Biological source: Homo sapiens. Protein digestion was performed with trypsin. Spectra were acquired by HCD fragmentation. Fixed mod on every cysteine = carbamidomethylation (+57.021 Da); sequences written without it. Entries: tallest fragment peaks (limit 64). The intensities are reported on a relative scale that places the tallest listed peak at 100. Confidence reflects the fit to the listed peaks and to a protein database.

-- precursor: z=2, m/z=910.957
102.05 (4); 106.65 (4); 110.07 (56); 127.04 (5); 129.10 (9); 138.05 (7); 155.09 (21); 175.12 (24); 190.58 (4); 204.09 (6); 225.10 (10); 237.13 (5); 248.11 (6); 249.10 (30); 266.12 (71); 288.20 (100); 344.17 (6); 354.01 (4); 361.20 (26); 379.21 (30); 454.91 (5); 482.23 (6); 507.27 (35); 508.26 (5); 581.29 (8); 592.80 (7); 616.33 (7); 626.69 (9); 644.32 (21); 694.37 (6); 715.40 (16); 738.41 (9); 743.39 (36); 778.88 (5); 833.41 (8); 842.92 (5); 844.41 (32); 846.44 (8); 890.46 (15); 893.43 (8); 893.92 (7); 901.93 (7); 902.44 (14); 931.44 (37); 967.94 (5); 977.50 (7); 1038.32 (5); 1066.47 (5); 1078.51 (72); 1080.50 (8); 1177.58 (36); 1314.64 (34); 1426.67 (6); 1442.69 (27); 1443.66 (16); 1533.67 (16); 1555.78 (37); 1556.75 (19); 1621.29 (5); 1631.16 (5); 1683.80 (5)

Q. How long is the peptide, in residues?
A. 15 residues long.

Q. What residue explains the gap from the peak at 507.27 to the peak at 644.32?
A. The residue matching the gap of 137.05 is histidine (H), residue mass 137.06.

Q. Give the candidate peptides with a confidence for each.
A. HQLQHVFSPSEQDLR - 99%

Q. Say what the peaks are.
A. 288.20 is y2+; 1078.51 is y9+; 266.12 is b2+; 110.07 is imm H; 931.44 is y8+; 1555.78 is y13+; 1177.58 is y10+; 743.39 is b6+; 507.27 is b4+; 1314.64 is y11+; 844.41 is y7+; 379.21 is b3+; 249.10 is b2-NH3+; 1442.69 is y12+; 361.20 is b3-H2O+; 175.12 is y1+; 644.32 is b5+; 715.40 is a6+; 890.46 is b7+; 902.44 is precursor-NH3++; 833.41 is y14-H2O++; 581.29 is b10++; 977.50 is b8+; 616.33 is a5+; 901.93 is precursor-H2O++; 248.11 is b2-H2O+; 237.13 is HV internal

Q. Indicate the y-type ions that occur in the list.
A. y1, y2, y7, y8, y9, y10, y11, y12 and y13.

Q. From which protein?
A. Zinc finger MYND domain-containing protein 10 (ZMYND10, O75800), residues 355 to 369.

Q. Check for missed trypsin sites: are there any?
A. Missed sites: 0.

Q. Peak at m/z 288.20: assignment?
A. For m/z 288.20, the assignment is y2+: the last 2 residues (LR), charge 1+.